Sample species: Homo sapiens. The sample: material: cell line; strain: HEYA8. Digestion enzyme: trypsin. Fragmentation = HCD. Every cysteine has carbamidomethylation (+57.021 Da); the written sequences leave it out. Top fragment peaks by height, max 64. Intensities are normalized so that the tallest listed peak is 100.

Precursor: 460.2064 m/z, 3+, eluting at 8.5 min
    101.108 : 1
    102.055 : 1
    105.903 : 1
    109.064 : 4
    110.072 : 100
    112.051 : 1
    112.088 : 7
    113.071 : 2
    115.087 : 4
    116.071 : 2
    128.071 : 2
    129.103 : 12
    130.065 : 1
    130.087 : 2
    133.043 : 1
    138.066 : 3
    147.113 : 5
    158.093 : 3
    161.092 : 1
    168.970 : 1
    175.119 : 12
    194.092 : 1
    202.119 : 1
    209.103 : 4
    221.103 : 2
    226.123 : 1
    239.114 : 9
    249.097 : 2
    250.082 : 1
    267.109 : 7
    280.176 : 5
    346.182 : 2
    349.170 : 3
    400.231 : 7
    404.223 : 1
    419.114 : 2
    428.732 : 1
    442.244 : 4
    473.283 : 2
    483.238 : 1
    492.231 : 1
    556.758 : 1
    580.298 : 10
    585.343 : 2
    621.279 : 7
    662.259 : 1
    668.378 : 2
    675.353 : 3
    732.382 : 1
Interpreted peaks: 110.072 imm(H) | 175.119 y1 | 580.298 y5 | 239.114 a2 | 267.109 b2 | 112.088 imm(R-NH3) | 621.279 y10++ | 158.093 y1-NH3 | 249.097 b2-H2O | 346.182 y3 | 102.055 imm(E) | 483.238 y4 | 133.043 imm(C(cam)) | 492.231 y8++ | 556.758 y9++
Peptide: HEECSRPHNGR
Match probability: 0.99
Calculated mass: 1377.5956 Da; Precursor error: +1.3 ppm; Share of listed intensity explained: 65%; Bond coverage: 7 of 10; From protein: THO complex subunit 6 (THOC6, Q86W42); Position in protein: 211-221; Taxon: Homo sapiens; Precursor neutral mass: 1377.597 Da